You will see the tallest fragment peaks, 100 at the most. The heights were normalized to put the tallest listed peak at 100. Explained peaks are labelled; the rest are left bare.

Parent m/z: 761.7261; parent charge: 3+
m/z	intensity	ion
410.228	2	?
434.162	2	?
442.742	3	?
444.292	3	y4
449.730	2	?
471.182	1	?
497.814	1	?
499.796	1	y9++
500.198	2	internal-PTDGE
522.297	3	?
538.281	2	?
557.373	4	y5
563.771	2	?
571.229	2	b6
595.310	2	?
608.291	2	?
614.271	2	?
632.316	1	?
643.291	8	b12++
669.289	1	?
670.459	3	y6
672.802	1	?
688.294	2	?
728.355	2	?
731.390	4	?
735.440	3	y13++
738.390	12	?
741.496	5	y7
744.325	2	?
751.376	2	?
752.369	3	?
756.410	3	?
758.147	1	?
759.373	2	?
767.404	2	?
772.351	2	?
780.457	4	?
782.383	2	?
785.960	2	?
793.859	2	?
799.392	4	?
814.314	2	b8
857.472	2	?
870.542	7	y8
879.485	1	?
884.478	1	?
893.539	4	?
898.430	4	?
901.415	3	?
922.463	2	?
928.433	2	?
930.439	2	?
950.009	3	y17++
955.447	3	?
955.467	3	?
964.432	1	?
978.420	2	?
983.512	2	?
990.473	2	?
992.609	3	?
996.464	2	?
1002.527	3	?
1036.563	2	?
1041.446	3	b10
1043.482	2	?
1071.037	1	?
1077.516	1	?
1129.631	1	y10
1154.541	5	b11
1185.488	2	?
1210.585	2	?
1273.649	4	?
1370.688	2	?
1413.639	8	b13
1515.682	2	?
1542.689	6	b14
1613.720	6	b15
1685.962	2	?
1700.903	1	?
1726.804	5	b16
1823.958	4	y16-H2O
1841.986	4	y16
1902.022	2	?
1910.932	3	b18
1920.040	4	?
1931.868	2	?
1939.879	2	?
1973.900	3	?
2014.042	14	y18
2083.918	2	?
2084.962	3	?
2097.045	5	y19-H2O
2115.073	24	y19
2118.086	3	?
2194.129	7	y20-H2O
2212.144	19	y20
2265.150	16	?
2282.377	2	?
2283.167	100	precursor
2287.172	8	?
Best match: APTDGEQDRALMQEALLAVVR - 99%
Chemical formula: C96H163N29O33S
Protein match: Leucine--tRNA ligase (leuS, Q8XBN8)
Protein positions: 739-759
Species: Escherichia coli

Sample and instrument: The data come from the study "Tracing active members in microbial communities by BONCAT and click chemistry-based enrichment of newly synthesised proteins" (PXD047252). Organisms in this study: Saccharomyces cerevisiae and Escherichia coli str. K-12 substr. W3110. Ball-mill lysis, acetone or methanol/chloroform protein extraction, click-chemistry biotin tagging, enrichment on amino acid-blocked streptavidin beads with DTT elution, FASP tryptic digestion; nanoLC timsTOF Pro in PASEF mode. Protease used: trypsin. Data acquired on Bruker Daltonics timsTOF series.